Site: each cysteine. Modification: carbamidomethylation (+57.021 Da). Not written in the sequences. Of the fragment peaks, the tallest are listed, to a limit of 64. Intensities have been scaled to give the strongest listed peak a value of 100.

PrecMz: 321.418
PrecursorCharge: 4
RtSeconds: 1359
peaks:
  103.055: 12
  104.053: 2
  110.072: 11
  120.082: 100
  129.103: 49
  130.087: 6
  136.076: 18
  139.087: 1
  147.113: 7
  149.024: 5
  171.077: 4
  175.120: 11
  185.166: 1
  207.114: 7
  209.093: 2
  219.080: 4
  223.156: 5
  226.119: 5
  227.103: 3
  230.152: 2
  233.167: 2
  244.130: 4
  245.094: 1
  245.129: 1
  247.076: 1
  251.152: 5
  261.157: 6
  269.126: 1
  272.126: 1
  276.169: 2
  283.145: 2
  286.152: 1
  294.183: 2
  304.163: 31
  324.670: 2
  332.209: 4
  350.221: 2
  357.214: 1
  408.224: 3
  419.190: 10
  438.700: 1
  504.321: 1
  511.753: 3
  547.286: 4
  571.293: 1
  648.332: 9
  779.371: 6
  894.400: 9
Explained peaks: F immonium at 120.082 | y2 at 304.163 | y1 at 175.120 | y3 at 419.190 | y5 at 648.332 | y7 at 894.400 | y6 at 779.371 | b4-NH3++ at 244.130 | internal DM-CO at 219.080 | y4 at 547.286 | y8++ at 511.753 | M immonium at 104.053 | a2 at 233.167 | internal TK at 230.152 | y5++ at 324.670 | internal IKD at 357.214 | y2-H2O at 286.152 | y7-H2O++ at 438.700 | internal DM at 247.076
Putative peptide: FIKDMTKDER
Confidence in the match: 0.99
PTMs: none | Chemical formula: C55H91N15O18S | Theoretical neutral mass: 1281.6387 Da | Matched intensity: 55% | Bond coverage: 8 of 9 | Precursor neutral mass: 1281.643 Da

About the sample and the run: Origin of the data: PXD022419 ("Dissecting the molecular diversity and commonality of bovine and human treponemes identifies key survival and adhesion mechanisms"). Sample conditions: material: cell pellet. Digestion enzyme: trypsin. Tandem mass spectra were obtained on Q Exactive.